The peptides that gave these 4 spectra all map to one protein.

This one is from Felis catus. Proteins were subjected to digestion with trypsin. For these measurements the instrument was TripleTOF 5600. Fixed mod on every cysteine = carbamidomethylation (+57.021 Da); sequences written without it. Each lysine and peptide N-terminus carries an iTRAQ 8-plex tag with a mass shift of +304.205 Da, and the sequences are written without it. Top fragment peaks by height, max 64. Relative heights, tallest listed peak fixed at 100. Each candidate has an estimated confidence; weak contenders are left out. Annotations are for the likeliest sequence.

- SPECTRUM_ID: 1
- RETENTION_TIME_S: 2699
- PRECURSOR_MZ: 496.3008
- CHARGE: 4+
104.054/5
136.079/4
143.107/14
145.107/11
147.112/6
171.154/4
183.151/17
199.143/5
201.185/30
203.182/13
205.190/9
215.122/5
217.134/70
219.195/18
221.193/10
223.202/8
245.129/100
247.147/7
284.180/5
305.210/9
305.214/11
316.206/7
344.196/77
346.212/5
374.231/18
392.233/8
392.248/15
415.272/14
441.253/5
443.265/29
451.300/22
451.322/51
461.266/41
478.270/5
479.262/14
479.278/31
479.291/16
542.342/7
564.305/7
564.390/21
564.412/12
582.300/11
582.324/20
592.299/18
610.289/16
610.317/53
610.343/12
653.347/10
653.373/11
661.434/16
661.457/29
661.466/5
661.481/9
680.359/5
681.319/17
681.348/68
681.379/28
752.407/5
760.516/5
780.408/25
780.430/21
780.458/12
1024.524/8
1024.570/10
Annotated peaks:
mz,ion
451.322,y1
564.412,y2
661.457,y3
760.516,y4
392.248,b1
479.278,b2
610.317,b3
681.348,b4
780.430,b5
1024.524,b7
461.266,b2-H2O
592.299,b3-H2O
582.324,a3
344.196,int VPF
346.212,int FVV
443.265,int VPFV
104.054,immonium M
305.214,whole tag
Proposed peptide: SSMAVPFVVVPLK (0.99)

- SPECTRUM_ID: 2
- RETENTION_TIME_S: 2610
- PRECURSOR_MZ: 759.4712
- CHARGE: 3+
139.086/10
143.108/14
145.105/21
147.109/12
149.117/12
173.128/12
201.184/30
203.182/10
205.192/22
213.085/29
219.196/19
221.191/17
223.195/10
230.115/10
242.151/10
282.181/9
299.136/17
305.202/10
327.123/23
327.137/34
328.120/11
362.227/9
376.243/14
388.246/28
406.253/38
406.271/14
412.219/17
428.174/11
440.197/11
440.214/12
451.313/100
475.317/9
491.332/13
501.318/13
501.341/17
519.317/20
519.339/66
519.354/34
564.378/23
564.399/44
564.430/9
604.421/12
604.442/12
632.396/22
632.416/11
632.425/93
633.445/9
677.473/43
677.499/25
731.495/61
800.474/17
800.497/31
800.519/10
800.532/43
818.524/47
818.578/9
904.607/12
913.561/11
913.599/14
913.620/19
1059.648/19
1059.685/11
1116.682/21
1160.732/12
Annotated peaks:
mz,ion
451.313,y1
564.399,y2
677.499,y3
904.607,y5
1116.682,y7
406.253,b1
519.339,b2
632.425,b3
731.495,b4
818.524,b5
1059.685,b7
1160.732,b8
501.318,y6-H2O++
501.341,b2-H2O
800.519,b5-H2O
913.599,b6-H2O
604.442,a3
213.085,int PD
242.151,int IQ
428.174,int TPDN
440.214,int PDNI
Proposed peptide: TIIVSIQTPDNILIK (0.99)

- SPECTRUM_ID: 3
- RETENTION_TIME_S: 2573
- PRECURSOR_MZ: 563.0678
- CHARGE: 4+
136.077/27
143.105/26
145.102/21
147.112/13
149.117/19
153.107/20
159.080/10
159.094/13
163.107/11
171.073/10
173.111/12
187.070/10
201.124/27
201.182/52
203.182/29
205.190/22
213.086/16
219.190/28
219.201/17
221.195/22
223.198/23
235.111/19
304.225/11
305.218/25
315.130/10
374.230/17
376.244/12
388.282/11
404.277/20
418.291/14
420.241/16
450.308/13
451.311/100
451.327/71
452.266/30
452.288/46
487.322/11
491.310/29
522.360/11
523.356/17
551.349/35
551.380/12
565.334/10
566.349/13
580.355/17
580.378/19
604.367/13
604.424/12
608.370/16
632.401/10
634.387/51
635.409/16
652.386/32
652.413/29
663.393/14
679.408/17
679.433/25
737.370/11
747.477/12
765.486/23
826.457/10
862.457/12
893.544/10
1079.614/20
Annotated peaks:
mz,ion
451.311,y1
580.355,y2
679.433,y3
452.288,b1
551.349,b2
652.386,b3
765.486,b4
893.544,b5
1079.614,b7
634.387,b3-H2O
747.477,b4-H2O
523.356,a2
315.130,int QAD
Proposed peptide: FVTIQADFGSTVVEK (0.99)

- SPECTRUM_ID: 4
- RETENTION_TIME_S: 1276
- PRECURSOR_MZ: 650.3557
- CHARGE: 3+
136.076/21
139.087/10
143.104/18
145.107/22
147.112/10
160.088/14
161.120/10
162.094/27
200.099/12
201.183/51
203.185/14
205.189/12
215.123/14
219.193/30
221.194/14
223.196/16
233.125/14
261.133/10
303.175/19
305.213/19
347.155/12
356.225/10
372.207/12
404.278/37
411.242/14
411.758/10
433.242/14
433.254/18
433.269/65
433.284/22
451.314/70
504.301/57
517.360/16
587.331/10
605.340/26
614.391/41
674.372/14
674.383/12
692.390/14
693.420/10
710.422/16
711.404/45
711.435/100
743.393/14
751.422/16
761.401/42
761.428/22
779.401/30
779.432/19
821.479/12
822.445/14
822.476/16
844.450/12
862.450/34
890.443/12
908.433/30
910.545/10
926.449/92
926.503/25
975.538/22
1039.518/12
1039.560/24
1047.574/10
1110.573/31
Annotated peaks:
mz,ion
451.314,y1
614.391,y2
711.435,y3
356.225,y3++
910.545,y5
433.269,b1
504.301,b2
692.390,b4
779.432,b5
926.449,b6
1039.560,b7
1110.573,b8
821.479,y4-H2O
822.476,y4-NH3
674.372,b4-H2O
761.401,b5-H2O
908.433,b6-H2O
975.538,b7-CH4SO
751.422,a5
347.155,int ATSS
136.076,immonium Y
305.213,whole tag
Proposed peptide: QATSSM(+15.99)LAQPYK (0.99)

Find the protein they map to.
Complement C3 (C3, A0ABI8ASK7).